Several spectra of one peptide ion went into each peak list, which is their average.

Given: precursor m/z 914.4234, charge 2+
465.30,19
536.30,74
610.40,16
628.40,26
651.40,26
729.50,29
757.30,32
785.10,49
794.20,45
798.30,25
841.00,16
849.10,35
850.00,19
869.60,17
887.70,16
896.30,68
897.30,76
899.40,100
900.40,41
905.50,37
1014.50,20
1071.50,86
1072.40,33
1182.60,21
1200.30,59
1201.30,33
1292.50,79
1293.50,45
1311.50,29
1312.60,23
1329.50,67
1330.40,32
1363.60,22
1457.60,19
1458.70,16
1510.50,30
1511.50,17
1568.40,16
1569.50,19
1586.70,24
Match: IQEKEEGDTFDAFGNK
Confidence in the match: firm, 99%
Modifications: none | Chemical formula: C79H118N20O30 | Monoisotopic mass: 1826.8323 Da | Intensity explained: 76% | Bond coverage: 12 of 15
Peak identities: 465.30 = y(4), 536.30 = y(5), 651.40 = y(6), 798.30 = y(7), 899.40 = y(8), 1014.50 = y(9), 1071.50 = y(10), 1200.30 = y(11), 1329.50 = y(12), 1457.60 = y(13), 729.50 = y(13)^2, 1586.70 = y(14), 794.20 = y(14)^2, 628.40 = b(5), 757.30 = b(6), 1292.50 = b(11), 1363.60 = b(12), 1510.50 = b(13), 1311.50 = y(12)-18, 610.40 = b(5)-18, 905.50 = prec-18^2, 900.40 = y(8) M+1, 1072.40 = y(10) M+1, 1201.30 = y(11) M+1, 1293.50 = b(11) M+1, 1312.60 = y(12)-18 M+1, 1330.40 = y(12) M+1, 1458.70 = y(13) M+1, 1511.50 = b(13) M+1

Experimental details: The biological source of the sample is Schizosaccharomyces pombe. How were the ions fragmented? By CID. MS2 resolution: low (0.5 m/z tolerance).